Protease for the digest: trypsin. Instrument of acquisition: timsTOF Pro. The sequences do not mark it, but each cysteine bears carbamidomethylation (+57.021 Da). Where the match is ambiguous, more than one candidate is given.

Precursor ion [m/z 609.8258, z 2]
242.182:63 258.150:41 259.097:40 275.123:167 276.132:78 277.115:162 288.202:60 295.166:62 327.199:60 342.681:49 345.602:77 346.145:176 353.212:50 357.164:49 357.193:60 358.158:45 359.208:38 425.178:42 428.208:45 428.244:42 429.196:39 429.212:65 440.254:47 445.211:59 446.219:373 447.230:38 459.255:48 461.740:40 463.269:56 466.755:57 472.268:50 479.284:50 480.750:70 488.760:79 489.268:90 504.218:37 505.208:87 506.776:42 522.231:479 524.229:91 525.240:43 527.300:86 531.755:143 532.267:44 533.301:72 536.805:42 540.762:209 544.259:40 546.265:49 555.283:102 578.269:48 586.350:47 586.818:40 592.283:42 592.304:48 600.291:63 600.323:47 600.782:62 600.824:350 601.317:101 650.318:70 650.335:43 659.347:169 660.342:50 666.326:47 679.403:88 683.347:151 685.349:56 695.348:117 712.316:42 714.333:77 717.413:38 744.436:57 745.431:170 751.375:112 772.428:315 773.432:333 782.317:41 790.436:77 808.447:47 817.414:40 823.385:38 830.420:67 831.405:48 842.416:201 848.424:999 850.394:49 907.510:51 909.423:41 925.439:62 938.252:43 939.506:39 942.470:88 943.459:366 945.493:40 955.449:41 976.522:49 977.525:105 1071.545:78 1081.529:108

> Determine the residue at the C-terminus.
Phenylalanine (F).

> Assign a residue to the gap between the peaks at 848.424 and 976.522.
The gap comes to 128.098. The residue that fits is lysine (K), residue mass 128.095.

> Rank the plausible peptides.
ELKPTKPMQF (prob. 99%)

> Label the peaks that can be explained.
y2-H2O 276.132 | y2-NH3 277.115 | internal-KPT 327.199 | b3-H2O 353.212 | internal-KPM 357.193 | y3 425.178 | b8 2+ 463.269 | y8 2+ 488.760 | y4-NH3 505.208 | y4 522.231 | b9 2+ 527.300 | y9-NH3 2+ 536.805 | p-H2O 2+ 600.824 | p-NH3 2+ 601.317 | y5 650.335 | b6-H2O 679.403 | internal-PTKPMQ 683.347 | y6 751.375 | y7-H2O 830.420 | y7-NH3 831.405 | y7 848.424 | b8-H2O 907.510 | y8 976.522

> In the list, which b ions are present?
b8 and b9.

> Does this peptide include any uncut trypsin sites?
None present.

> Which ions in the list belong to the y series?
y3, y4, y5, y6, y7 and y8.

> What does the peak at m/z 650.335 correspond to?
The peak at m/z 650.335 comes from y5, that is, the last 5 residues (KPMQF), charge 1+.